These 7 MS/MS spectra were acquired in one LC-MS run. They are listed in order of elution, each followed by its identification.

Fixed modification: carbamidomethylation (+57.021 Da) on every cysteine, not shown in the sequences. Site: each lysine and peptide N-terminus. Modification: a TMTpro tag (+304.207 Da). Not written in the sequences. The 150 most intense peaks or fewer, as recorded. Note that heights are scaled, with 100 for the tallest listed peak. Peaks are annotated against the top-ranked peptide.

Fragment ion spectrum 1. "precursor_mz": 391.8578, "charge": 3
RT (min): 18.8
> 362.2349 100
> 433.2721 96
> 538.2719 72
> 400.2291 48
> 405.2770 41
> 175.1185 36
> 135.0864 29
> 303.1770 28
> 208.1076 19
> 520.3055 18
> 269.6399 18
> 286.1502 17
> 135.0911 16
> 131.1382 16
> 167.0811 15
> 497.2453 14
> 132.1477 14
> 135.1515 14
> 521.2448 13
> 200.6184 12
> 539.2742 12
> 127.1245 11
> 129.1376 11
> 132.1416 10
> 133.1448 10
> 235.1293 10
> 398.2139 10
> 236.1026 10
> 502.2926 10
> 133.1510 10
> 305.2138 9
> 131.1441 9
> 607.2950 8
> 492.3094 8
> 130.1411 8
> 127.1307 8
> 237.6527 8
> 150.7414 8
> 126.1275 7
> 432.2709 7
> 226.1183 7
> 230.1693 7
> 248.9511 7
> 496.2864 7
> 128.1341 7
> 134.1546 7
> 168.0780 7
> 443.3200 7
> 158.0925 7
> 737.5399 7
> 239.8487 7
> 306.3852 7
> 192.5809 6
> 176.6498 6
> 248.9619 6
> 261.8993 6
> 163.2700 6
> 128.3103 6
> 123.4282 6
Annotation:
175.12	y1
303.18	y2
400.23	y3
200.62	y3++
362.23	b1
433.27	b2
520.31	b3
158.09	y1-NH3
286.15	y2-NH3
235.13	y4-H3PO4++
502.29	b3-H2O
405.28	a2
492.31	a3
226.12	internal-PQ
305.21	tag ion
126.13	tag reporter
127.12	tag reporter
127.13	tag reporter
128.13	tag reporter
129.14	tag reporter
130.14	tag reporter
131.14	tag reporter
131.14	tag reporter
132.14	tag reporter
132.15	tag reporter
133.14	tag reporter
133.15	tag reporter
134.15	tag reporter
135.15	tag reporter
Suggested sequence: GASSS[+79.9663]PQR
P(correct): 0.95
Next best: none
Mods: phosphorylation on S5
Error: +0.4 ppm
Observed mass: 1172.552 Da

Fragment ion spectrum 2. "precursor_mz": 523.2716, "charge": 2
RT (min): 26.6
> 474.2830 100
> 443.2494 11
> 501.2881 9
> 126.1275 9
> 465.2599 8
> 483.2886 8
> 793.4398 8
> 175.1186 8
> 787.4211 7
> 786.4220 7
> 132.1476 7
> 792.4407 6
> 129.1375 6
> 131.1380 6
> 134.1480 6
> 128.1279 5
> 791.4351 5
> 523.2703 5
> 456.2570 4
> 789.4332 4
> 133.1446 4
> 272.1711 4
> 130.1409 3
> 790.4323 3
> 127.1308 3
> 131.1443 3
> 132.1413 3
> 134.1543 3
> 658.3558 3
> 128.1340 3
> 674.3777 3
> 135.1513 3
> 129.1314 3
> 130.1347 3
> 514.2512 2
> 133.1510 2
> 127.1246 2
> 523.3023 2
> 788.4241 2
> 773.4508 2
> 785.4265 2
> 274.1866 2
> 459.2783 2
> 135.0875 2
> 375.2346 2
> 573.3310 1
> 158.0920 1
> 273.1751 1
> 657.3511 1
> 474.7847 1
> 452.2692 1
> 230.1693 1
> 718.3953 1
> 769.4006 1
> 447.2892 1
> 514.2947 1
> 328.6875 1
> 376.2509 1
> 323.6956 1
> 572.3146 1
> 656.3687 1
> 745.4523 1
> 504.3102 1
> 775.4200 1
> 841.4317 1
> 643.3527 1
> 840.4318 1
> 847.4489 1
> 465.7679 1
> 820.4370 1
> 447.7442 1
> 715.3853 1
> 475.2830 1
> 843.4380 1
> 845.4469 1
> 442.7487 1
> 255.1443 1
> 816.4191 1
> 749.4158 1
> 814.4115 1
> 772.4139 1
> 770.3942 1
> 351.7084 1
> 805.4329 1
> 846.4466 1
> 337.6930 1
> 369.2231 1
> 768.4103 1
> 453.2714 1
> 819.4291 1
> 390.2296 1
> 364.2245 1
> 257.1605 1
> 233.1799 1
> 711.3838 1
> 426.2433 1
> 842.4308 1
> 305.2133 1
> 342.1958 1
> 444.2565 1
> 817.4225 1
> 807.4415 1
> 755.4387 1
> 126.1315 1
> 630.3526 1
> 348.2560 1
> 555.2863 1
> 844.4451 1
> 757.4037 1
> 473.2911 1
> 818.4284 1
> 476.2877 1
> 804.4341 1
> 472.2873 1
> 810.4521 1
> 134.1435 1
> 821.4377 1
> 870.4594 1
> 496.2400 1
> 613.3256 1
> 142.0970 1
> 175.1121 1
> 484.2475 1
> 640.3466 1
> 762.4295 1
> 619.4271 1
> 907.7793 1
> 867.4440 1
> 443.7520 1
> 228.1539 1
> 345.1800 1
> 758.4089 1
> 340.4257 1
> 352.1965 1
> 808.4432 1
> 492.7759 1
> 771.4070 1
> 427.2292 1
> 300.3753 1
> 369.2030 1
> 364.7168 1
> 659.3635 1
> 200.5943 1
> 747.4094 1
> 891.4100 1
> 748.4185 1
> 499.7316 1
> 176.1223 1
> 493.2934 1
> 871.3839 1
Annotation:
175.12	y1
274.19	y2
375.23	y3
376.25	b1
447.29	b2
504.31	b3
158.09	y1-NH3
257.16	y2-NH3
572.31	y6-H3PO4
573.33	b4-H3PO4
674.38	b5-H3PO4
773.45	b6-H3PO4
348.26	a1
474.28	parent-H3PO4++
523.27	parent++
305.21	tag ion
126.13	tag reporter
126.13	tag reporter
127.12	tag reporter
127.13	tag reporter
128.13	tag reporter
128.13	tag reporter
129.13	tag reporter
129.14	tag reporter
130.13	tag reporter
130.14	tag reporter
131.14	tag reporter
131.14	tag reporter
132.14	tag reporter
132.15	tag reporter
133.14	tag reporter
133.15	tag reporter
134.14	tag reporter
134.15	tag reporter
134.15	tag reporter
135.15	tag reporter
176.12	y1 isotope
474.78	parent-H3PO4++ isotope
475.28	parent-H3PO4++ 2nd isotope
Suggested sequence: AAGS[+79.9663]TVR
P(correct): 0.95
Next best: none
Mods: phosphorylation on S4
Error: -0.3 ppm
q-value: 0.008
Observed mass: 1044.529 Da

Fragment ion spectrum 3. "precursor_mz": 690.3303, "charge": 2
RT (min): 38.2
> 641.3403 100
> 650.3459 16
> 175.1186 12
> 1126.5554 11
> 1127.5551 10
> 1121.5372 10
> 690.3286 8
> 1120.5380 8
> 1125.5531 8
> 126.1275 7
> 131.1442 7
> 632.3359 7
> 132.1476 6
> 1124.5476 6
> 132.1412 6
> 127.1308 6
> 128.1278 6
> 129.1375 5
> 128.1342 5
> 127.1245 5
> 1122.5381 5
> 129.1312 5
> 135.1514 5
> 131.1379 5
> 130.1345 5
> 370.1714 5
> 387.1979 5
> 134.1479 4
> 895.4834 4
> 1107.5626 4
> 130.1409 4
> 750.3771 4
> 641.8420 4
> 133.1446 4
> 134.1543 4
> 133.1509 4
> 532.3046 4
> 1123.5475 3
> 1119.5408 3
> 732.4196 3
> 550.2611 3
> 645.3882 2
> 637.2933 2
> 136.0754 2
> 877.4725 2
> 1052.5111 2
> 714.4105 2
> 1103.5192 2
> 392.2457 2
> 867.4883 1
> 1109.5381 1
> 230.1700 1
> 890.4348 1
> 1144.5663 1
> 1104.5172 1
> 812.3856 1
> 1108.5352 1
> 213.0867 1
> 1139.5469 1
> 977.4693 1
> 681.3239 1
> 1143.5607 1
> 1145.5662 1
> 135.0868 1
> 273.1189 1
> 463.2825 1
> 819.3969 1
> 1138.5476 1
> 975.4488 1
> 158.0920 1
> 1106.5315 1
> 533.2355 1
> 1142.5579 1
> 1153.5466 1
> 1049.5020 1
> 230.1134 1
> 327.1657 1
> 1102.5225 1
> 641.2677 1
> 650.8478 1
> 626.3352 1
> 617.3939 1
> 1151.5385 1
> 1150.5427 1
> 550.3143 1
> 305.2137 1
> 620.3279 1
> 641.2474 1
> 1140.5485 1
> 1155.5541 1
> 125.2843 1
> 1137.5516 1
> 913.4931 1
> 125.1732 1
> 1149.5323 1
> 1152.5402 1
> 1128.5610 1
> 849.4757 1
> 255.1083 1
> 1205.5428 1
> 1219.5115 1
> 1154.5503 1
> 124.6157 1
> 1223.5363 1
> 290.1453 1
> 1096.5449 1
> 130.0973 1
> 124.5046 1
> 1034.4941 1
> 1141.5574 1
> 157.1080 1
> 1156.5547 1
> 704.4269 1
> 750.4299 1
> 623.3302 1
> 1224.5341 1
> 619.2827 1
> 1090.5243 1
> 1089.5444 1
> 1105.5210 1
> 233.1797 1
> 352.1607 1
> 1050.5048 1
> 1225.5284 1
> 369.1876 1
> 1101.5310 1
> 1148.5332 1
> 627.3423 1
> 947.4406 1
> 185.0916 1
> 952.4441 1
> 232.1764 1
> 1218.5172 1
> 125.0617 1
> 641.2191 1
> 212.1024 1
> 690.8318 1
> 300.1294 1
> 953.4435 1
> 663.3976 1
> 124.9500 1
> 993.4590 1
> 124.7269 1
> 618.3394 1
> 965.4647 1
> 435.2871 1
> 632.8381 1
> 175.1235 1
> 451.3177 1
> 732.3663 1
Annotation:
175.12	y1
290.15	y2
387.20	y3
550.26	y4
637.29	y5
750.38	y6
392.25	b1
463.28	b2
993.46	b6
1205.54	b8
157.11	y1-H2O
158.09	y1-NH3
273.12	y2-NH3
369.19	y3-H2O
370.17	y3-NH3
533.24	y4-NH3
619.28	y5-H2O
732.37	y6-H2O
819.40	y7-H3PO4
890.43	y8-H3PO4
532.30	b3-H3PO4
645.39	b4-H3PO4
732.42	b5-H3PO4
812.39	b5-H2O
895.48	b6-H3PO4
975.45	b6-H2O
1107.56	b8-H3PO4
435.29	a2
965.46	a6
641.34	parent-H3PO4++
681.32	parent-H2O++
690.33	parent++
185.09	internal-PD-CO
213.09	internal-PD
136.08	imm(Y)
305.21	tag ion
126.13	tag reporter
127.12	tag reporter
127.13	tag reporter
128.13	tag reporter
128.13	tag reporter
129.13	tag reporter
129.14	tag reporter
130.13	tag reporter
130.14	tag reporter
131.14	tag reporter
131.14	tag reporter
132.14	tag reporter
132.15	tag reporter
133.14	tag reporter
133.15	tag reporter
134.15	tag reporter
134.15	tag reporter
135.15	tag reporter
641.84	parent-H3PO4++ isotope
690.83	parent++ isotope
Suggested sequence: SAS[+79.9663]LSYPDR
P(correct): 0.95
Next best: none
Mods: phosphorylation on S3
Error: +0.4 ppm
Observed mass: 1378.646 Da

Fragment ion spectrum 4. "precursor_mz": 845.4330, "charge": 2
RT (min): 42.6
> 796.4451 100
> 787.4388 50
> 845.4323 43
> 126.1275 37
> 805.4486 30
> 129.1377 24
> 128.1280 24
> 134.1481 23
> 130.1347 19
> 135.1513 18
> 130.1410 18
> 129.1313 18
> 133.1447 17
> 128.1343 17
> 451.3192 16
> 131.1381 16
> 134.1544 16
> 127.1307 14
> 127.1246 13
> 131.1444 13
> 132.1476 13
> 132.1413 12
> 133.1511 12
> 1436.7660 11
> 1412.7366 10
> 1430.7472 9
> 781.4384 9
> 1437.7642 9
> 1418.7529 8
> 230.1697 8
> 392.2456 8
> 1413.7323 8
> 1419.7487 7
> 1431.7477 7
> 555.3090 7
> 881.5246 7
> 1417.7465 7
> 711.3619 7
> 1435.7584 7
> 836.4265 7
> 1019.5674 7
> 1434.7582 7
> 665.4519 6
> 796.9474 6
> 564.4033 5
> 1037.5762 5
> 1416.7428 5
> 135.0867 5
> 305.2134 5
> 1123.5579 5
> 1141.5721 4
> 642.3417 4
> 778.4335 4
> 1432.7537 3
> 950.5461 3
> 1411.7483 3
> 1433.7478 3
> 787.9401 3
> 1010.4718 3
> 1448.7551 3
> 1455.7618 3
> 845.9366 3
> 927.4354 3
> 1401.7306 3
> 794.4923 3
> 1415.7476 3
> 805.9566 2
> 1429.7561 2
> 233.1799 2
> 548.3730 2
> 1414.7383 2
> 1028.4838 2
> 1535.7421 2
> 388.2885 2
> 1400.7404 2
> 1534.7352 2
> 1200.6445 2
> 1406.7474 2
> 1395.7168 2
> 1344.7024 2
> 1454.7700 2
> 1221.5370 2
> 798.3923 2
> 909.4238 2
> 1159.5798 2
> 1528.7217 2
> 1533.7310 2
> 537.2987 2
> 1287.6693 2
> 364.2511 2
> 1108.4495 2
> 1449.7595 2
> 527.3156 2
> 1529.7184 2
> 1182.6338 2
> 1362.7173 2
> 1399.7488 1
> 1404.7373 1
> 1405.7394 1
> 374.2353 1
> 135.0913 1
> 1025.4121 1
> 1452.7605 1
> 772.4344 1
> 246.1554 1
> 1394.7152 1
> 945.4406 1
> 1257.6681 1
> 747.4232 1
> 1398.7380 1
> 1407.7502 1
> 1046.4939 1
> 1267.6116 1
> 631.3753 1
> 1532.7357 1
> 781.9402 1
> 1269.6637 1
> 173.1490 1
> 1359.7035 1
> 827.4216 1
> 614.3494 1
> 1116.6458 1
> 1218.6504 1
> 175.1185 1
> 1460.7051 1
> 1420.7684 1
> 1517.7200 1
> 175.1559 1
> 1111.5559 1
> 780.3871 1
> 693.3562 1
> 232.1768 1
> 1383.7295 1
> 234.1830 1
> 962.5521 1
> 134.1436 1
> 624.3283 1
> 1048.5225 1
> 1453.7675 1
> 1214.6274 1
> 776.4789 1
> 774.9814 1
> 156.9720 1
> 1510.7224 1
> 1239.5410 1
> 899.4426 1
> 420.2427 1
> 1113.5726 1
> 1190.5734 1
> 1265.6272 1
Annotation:
451.32	y1
564.40	y2
665.45	y3
794.49	y4
881.52	y5
1048.52	y6
392.25	b1
555.31	b2
642.34	b3
1025.41	b6
1239.54	b8
776.48	y4-H2O
950.55	y6-H3PO4
1037.58	y7-H3PO4
1200.64	y8-H3PO4
537.30	b2-H2O
624.33	b3-H2O
711.36	b4-H3PO4
798.39	b5-H3PO4
927.44	b6-H3PO4
1028.48	b7-H3PO4
1108.45	b7-H2O
1141.57	b8-H3PO4
1221.54	b8-H2O
364.25	a1
527.32	a2
614.35	a3
796.45	parent-H3PO4++
836.43	parent-H2O++
845.43	parent++
305.21	tag ion
126.13	tag reporter
127.12	tag reporter
127.13	tag reporter
128.13	tag reporter
128.13	tag reporter
129.13	tag reporter
129.14	tag reporter
130.13	tag reporter
130.14	tag reporter
131.14	tag reporter
131.14	tag reporter
132.14	tag reporter
132.15	tag reporter
133.14	tag reporter
133.15	tag reporter
134.14	tag reporter
134.15	tag reporter
134.15	tag reporter
135.15	tag reporter
796.95	parent-H3PO4++ isotope
845.94	parent++ isotope
Suggested sequence: SYSS[+79.9663]SETLK
P(correct): 0.98
Next best: none
Mods: phosphorylation on S4
Error: -0.3 ppm
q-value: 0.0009
Observed mass: 1688.851 Da

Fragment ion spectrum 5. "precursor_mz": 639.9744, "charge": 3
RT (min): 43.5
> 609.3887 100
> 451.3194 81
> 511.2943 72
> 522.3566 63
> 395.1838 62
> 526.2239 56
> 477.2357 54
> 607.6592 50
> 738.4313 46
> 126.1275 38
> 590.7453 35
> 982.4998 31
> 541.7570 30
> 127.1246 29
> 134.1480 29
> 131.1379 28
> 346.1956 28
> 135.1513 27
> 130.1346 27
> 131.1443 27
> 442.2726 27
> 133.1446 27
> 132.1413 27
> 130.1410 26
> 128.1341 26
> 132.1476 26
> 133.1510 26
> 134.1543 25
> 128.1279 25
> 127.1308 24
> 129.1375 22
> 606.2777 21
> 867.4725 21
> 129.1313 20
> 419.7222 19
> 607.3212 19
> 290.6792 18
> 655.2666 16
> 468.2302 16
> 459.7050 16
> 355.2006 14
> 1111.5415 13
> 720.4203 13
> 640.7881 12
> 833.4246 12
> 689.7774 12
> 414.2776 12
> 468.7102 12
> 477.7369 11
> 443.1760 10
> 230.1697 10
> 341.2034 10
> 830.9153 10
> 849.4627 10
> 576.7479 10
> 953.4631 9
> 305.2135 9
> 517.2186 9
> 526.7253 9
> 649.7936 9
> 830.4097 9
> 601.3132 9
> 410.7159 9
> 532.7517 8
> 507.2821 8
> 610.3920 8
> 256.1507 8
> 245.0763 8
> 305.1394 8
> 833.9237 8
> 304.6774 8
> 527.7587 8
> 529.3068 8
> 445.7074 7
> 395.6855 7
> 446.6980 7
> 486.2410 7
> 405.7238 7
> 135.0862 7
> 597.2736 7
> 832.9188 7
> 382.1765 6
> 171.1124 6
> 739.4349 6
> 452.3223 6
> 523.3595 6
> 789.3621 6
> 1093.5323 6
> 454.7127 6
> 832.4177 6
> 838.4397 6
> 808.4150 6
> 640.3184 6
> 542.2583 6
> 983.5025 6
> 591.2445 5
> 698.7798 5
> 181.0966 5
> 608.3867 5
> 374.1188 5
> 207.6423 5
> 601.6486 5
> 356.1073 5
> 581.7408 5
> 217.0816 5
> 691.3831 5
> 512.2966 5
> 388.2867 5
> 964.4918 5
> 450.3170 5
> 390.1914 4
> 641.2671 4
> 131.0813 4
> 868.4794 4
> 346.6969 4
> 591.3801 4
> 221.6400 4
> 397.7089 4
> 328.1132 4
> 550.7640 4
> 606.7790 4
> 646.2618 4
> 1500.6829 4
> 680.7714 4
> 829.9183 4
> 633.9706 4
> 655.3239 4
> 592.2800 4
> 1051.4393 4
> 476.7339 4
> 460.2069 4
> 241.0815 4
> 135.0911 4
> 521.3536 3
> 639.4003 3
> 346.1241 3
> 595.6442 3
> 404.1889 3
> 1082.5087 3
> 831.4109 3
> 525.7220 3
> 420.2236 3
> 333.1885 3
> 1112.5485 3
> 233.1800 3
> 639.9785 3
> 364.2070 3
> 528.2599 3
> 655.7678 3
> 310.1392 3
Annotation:
451.32	y1
522.36	y2
609.39	y3
738.43	y4
867.47	y5
982.50	y6
1111.54	y7
655.32	y9++
442.27	b1
221.64	b1++
305.14	b2++
404.19	b4++
468.71	b5++
1051.44	b6
526.22	b6++
590.75	b7++
655.27	b8++
698.78	b9++
591.38	y3-H2O
720.42	y4-H2O
849.46	y5-H2O
964.49	y6-H2O
1093.53	y7-H2O
511.29	b2-H3PO4
256.15	b2-H3PO4++
304.68	b3-H3PO4++
789.36	b4-H2O
355.20	b4-H3PO4++
395.18	b4-H2O++
838.44	b5-H3PO4
419.72	b5-H3PO4++
459.71	b5-H2O++
953.46	b6-H3PO4
477.24	b6-H3PO4++
517.22	b6-H2O++
1082.51	b7-H3PO4
541.76	b7-H3PO4++
581.74	b7-H2O++
606.28	b8-H3PO4++
646.26	b8-H2O++
649.79	b9-H3PO4++
689.78	b9-H2O++
414.28	a1
633.97	parent-H2O+++
217.08	internal-ES
245.08	internal-ED
328.11	internal-TED-H2O
346.12	internal-TED
356.11	internal-EDE-H2O
374.12	internal-EDE
443.18	internal-PTED
305.21	tag ion
126.13	tag reporter
127.12	tag reporter
127.13	tag reporter
128.13	tag reporter
128.13	tag reporter
129.13	tag reporter
129.14	tag reporter
130.13	tag reporter
130.14	tag reporter
131.14	tag reporter
131.14	tag reporter
132.14	tag reporter
132.15	tag reporter
133.14	tag reporter
133.15	tag reporter
134.15	tag reporter
134.15	tag reporter
135.15	tag reporter
395.69	b4-H2O++ isotope
420.22	b5-H3PO4++ isotope
452.32	y1 isotope
460.21	b5-H2O++ isotope
477.74	b6-H3PO4++ isotope
512.30	b2-H3PO4 isotope
523.36	y2 isotope
526.73	b6++ isotope
542.26	b7-H3PO4++ isotope
591.24	b7++ isotope
606.78	b8-H3PO4++ isotope
610.39	y3 isotope
655.77	b8++ isotope
739.43	y4 isotope
868.48	y5 isotope
983.50	y6 isotope
1112.55	y7 isotope
Suggested sequence: HS[+79.9663]PTEDEESAK
P(correct): 0.99
Next best: none
Mods: phosphorylation on S2
Error: -0.0 ppm
Observed mass: 1916.901 Da

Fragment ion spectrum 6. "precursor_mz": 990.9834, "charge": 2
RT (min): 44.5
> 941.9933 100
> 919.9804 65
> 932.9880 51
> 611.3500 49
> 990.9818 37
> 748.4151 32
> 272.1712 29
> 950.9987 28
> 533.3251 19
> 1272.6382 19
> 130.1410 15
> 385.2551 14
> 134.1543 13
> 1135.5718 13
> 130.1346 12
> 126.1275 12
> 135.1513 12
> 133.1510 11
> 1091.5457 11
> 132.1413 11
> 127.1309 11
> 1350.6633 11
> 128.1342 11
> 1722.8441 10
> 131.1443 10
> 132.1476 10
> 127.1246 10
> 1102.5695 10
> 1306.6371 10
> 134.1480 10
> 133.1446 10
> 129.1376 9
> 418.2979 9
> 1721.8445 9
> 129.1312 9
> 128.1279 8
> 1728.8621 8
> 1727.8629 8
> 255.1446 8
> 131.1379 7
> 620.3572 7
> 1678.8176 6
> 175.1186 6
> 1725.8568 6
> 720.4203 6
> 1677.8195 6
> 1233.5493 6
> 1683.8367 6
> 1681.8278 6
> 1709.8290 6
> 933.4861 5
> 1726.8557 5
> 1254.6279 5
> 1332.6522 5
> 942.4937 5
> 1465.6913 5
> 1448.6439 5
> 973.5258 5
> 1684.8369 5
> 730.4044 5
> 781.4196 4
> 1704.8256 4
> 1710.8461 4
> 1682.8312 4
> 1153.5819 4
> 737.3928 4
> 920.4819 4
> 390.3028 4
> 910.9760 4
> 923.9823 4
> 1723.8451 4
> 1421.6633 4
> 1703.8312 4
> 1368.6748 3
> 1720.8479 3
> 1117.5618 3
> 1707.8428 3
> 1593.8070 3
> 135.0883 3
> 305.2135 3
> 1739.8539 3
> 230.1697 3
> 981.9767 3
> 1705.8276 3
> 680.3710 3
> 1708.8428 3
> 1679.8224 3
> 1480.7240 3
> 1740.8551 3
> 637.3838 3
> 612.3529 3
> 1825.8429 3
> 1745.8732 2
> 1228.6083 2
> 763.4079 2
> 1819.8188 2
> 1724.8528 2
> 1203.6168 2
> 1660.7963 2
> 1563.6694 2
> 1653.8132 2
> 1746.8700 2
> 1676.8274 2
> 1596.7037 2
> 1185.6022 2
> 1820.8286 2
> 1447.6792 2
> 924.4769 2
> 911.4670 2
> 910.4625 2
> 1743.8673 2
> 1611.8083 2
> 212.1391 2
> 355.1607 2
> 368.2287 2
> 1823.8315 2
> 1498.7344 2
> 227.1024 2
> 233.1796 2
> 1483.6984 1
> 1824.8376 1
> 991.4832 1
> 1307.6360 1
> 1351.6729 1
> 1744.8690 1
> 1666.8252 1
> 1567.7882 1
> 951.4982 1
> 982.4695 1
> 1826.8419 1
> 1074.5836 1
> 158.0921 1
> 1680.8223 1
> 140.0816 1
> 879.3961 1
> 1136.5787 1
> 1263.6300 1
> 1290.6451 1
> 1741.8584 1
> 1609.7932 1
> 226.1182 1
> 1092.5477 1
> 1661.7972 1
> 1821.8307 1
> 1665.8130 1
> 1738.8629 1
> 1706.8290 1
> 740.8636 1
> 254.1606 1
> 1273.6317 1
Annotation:
175.12	y1
272.17	y2
385.26	y3
611.35	y5
879.40	y7
1233.55	y10
1448.64	y12
1563.67	y13
418.30	b1
533.33	b2
620.36	b3
748.42	b4
973.53	b6
1102.57	b7
1203.62	b8
1596.70	b11
158.09	y1-NH3
254.16	y2-H2O
255.14	y2-NH3
368.23	y3-NH3
680.37	y6-H3PO4
781.42	y7-H3PO4
910.46	y8-H3PO4
1135.57	y10-H3PO4
1263.63	y11-H3PO4
1350.66	y12-H3PO4
1465.69	y13-H3PO4
730.40	b4-H2O
1185.60	b8-H2O
1272.64	b9-H3PO4
1498.73	b11-H3PO4
1611.81	b12-H3PO4
390.30	a1
720.42	a4
941.99	parent-H3PO4++
981.98	parent-H2O++
990.98	parent++
226.12	internal-QP
227.10	internal-PE
355.16	internal-PQE
305.21	tag ion
126.13	tag reporter
127.12	tag reporter
127.13	tag reporter
128.13	tag reporter
128.13	tag reporter
129.13	tag reporter
129.14	tag reporter
130.13	tag reporter
130.14	tag reporter
131.14	tag reporter
131.14	tag reporter
132.14	tag reporter
132.15	tag reporter
133.14	tag reporter
133.15	tag reporter
134.15	tag reporter
134.15	tag reporter
135.15	tag reporter
612.35	y5 isotope
911.47	y8-H3PO4 isotope
942.49	parent-H3PO4++ isotope
991.48	parent++ isotope
1136.58	y10-H3PO4 isotope
1273.63	b9-H3PO4 isotope
1351.67	y12-H3PO4 isotope
Suggested sequence: LDSQPQETS[+79.9663]PELPR
P(correct): 0.99
Next best: none
Mods: phosphorylation on S9
Error: -0.2 ppm
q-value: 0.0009
Observed mass: 1979.952 Da

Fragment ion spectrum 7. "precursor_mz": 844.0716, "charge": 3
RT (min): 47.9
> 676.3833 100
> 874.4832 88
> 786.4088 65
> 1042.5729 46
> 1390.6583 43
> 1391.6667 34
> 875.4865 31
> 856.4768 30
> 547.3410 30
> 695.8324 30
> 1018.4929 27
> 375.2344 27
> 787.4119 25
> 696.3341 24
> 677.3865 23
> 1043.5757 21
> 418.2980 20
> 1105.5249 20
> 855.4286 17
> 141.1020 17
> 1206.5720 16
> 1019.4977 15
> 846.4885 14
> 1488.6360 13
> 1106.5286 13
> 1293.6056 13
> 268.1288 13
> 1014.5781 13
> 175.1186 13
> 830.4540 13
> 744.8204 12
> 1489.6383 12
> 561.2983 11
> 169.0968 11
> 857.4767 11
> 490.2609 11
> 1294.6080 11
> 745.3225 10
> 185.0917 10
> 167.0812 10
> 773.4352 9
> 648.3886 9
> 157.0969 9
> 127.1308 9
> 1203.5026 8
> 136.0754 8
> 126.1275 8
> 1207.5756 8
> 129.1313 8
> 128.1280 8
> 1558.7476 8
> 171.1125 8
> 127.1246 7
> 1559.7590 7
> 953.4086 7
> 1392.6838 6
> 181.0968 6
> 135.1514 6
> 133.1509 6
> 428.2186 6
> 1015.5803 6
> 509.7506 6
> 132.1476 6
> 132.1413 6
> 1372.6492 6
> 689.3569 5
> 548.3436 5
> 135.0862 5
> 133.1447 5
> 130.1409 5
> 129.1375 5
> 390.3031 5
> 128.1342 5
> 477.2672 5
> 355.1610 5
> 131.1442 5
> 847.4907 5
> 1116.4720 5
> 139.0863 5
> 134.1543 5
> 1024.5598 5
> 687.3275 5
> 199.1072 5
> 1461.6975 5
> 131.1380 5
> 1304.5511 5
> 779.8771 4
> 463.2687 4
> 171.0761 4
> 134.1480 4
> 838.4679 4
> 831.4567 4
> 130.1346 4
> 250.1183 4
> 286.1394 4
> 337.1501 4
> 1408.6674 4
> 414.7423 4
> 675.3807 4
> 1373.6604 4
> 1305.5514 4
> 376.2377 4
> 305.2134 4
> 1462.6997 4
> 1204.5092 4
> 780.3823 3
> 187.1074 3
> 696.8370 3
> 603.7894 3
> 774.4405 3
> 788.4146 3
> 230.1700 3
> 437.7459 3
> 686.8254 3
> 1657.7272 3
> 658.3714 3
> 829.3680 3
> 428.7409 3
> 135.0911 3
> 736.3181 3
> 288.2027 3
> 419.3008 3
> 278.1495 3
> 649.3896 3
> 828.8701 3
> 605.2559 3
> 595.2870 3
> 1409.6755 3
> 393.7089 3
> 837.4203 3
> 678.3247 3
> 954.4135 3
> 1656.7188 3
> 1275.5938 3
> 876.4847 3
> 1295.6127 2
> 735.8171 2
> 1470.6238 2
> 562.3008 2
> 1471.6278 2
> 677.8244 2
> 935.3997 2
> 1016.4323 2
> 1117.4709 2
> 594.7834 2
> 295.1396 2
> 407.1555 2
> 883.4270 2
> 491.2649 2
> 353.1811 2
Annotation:
175.12	y1
288.20	y2
375.23	y3
490.26	y4
561.30	y5
689.36	y6
786.41	y7
393.71	y7++
953.41	y8
1116.47	y9
1203.50	y10
1304.55	y11
1488.64	y13
744.82	y13++
1656.72	y15
828.87	y15++
418.30	b1
547.34	b2
676.38	b3
773.44	b4
874.48	b5
1042.57	b7
855.43	y8-H3PO4
935.40	y8-H2O
428.22	y8-H3PO4++
1018.49	y9-H3PO4
509.75	y9-H3PO4++
1105.52	y10-H3PO4
1206.57	y11-H3PO4
603.79	y11-H3PO4++
1293.61	y12-H3PO4
1390.66	y13-H3PO4
1470.62	y13-H2O
695.83	y13-H3PO4++
735.82	y13-H2O++
1461.70	y14-H3PO4
1558.75	y15-H3PO4
779.88	y15-H3PO4++
658.37	b3-H2O
856.48	b5-H2O
1024.56	b7-H2O
390.30	a1
648.39	a3
846.49	a5
1014.58	a7
141.10	internal-PA-CO
157.10	internal-PS-CO
167.08	internal-PS-H2O
169.10	internal-PA
171.11	internal-PT-CO
181.10	internal-PT-H2O
185.09	internal-PS
199.11	internal-PT
268.13	internal-PST-H2O
286.14	internal-PST
353.18	internal-PAPS
136.08	imm(Y)
305.21	tag ion
126.13	tag reporter
127.12	tag reporter
127.13	tag reporter
128.13	tag reporter
128.13	tag reporter
129.13	tag reporter
129.14	tag reporter
130.13	tag reporter
130.14	tag reporter
131.14	tag reporter
131.14	tag reporter
132.14	tag reporter
132.15	tag reporter
133.14	tag reporter
133.15	tag reporter
134.15	tag reporter
134.15	tag reporter
135.15	tag reporter
376.24	y3 isotope
419.30	b1 isotope
491.26	y4 isotope
548.34	b2 isotope
562.30	y5 isotope
649.39	a3 isotope
677.39	b3 isotope
696.33	y13-H3PO4++ isotope
696.84	y13-H3PO4++ 2nd isotope
736.32	y13-H2O++ isotope
745.32	y13++ isotope
774.44	b4 isotope
780.38	y15-H3PO4++ isotope
787.41	y7 isotope
788.41	y7 2nd isotope
829.37	y15++ isotope
847.49	a5 isotope
857.48	b5-H2O isotope
875.49	b5 isotope
876.48	b5 2nd isotope
954.41	y8 isotope
1015.58	a7 isotope
1019.50	y9-H3PO4 isotope
1043.58	b7 isotope
1106.53	y10-H3PO4 isotope
1117.47	y9 isotope
1204.51	y10 isotope
1207.58	y11-H3PO4 isotope
1294.61	y12-H3PO4 isotope
1295.61	y12-H3PO4 2nd isotope
1305.55	y11 isotope
1391.67	y13-H3PO4 isotope
1462.70	y14-H3PO4 isotope
1471.63	y13-H2O isotope
1489.64	y13 isotope
1559.76	y15-H3PO4 isotope
1657.73	y15 isotope
Suggested sequence: LEEPTPAPSTSYS[+79.9663]PQADSLR
P(correct): 0.99
Next best: none
Mods: phosphorylation on S13
Error: -1.2 ppm
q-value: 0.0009
Observed mass: 2529.193 Da

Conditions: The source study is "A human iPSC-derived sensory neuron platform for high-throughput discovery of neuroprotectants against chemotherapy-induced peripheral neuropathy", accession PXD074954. Sample species: Homo sapiens. Experimental condition: run type: fraction series; extract: Fe-NTA phosphopeptide enrichment; fraction: 8. The sample was digested using trypsin. Acquisition: HCD on Orbitrap Ascend.